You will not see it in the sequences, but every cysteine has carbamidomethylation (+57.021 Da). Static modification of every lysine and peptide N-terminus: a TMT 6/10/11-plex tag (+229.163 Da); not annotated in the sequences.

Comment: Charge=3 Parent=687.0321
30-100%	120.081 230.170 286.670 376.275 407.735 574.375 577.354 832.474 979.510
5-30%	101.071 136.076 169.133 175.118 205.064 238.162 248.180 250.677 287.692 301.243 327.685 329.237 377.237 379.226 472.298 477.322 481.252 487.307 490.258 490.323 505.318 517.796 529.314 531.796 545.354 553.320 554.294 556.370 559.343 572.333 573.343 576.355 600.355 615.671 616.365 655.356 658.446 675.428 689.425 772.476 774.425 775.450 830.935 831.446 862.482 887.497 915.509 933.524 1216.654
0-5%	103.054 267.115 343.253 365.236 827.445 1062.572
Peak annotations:
376.275	y1 +K
477.322	y2 +T
574.375	y3 +P
287.692	y3^2
862.482	y6 +SSN
933.524	y7 +A
377.237	b1 +F
490.323	b2 +L
577.354	b3 +S
775.450	b5 +PT
832.474	b6 +G
979.510	b7 +M[Oxidation]
379.226	y5-18^2
915.509	y7-18
1062.572	y8-18
531.796	y8-18^2
559.343	b3-18
205.064	internal GM[Oxidation]
120.081	imm(F)
230.170	whole tag
Candidate peptides: {"FLSPTGM[Oxidation]FASSNPTK": "high, 99%"}
PTMs: oxidation on M7
Molecular formula: C87[13C]8H149N19[15N]2O27S
Monoisotopic mass: 2058.0862 Da
Intensity explained: 55%
Backbone bonds with an ion: 11 of 14
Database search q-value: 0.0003
Order not fixed by the main ion series: P4-T5, S10-N12

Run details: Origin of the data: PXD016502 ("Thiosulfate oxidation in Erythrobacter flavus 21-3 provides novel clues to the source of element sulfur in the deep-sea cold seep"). Origin (species): Qipengyuania flava. Sample conditions: strain: 21-3; genome: CP032228; material: cells; genotype: wild type; medium: 2216E marine broth in artificial seawater. Proteins were subjected to digestion with trypsin. Spectra were recorded on Q Exactive Plus using HCD fragmentation.